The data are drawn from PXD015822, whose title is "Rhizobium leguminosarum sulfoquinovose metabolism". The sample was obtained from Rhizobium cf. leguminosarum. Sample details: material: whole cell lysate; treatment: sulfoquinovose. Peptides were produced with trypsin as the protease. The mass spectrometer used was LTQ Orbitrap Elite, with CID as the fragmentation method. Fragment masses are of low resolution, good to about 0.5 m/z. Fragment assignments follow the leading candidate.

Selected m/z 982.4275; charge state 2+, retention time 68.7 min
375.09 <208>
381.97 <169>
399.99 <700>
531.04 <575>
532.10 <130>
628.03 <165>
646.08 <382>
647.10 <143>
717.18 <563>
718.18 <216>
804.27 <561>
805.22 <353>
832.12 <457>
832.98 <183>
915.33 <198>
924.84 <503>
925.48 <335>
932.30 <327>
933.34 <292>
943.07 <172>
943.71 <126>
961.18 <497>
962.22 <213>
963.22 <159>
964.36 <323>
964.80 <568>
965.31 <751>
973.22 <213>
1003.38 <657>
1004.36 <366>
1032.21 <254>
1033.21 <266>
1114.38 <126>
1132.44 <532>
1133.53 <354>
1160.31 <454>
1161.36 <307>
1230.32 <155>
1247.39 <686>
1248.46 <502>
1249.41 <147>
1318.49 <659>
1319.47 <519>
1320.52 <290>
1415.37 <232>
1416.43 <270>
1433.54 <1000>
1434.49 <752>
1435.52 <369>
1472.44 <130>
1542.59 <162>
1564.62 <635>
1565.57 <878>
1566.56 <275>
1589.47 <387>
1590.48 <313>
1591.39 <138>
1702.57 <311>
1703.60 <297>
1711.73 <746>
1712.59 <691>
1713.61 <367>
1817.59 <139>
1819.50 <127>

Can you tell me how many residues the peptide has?
Residues: 17.

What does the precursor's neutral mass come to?
Subtract 1.00728 from the m/z and multiply the result by 2: 1962.840 Da.

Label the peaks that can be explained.
375.09 → y(3)
804.27 → y(7)
932.30 → y(8)
1003.38 → y(9)
1132.44 → y(10)
1247.39 → y(11)
1318.49 → y(12)
1433.54 → y(13)
1564.62 → y(14)
1711.73 → y(15)
924.84 → y(16)++
399.99 → b(3)
531.04 → b(4)
646.08 → b(5)
832.12 → b(7)
961.18 → b(8)
1032.21 → b(9)
1160.31 → b(10)
1589.47 → b(14)
1702.57 → b(15)
1817.59 → b(16)
915.33 → y(8)-NH3
1114.38 → y(10)-H2O
381.97 → b(3)-H2O
628.03 → b(5)-H2O
1230.32 → b(11)-NH3
1415.37 → b(12)-H2O
1472.44 → b(13)-H2O
1416.43 → b(12)-NH3 or y(13)-NH3
973.22 → parent-H2O++
532.10 → b(4) isotope
647.10 → b(5) isotope
805.22 → y(7) isotope
832.98 → b(7) isotope
962.22 → b(8) isotope
1004.36 → y(9) isotope
1133.53 → y(10) isotope
1161.36 → b(10) isotope
1248.46 → y(11) isotope
1319.47 → y(12) isotope
1434.49 → y(13) isotope
1590.48 → b(14) isotope
1703.60 → b(15) isotope
1712.59 → y(15) isotope

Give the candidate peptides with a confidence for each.
DHFMDADEAQSWGVIDK
Chance of being right: 99%